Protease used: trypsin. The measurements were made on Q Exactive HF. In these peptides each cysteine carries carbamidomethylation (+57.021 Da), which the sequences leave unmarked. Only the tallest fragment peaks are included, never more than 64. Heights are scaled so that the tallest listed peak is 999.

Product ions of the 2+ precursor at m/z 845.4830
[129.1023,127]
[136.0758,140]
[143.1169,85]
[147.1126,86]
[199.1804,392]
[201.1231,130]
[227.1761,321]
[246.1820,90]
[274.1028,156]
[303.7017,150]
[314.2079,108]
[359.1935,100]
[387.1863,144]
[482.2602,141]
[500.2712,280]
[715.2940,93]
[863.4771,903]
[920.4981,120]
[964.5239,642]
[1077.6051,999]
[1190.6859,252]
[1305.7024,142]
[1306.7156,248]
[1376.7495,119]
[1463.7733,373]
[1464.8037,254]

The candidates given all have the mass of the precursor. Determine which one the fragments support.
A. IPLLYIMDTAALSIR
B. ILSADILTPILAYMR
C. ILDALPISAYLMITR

B, ILSADILTPILAYMR. Matched fragment ions of the b and y series: 0 for A, 10 for B and 2 for C.

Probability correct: 0.99
Fragment annotation:
136.0758  imm. Y
199.1804  a2
201.1231  internal LS
227.1761  b2
274.1028  internal SAD
314.2079  b3
387.1863  internal LSAD
482.2602  b5-H2O
500.2712  b5
863.4771  y7
964.5239  y8
1077.6051  y9
1190.6859  y10
1305.7024  y11
1376.7495  y12
1463.7733  y13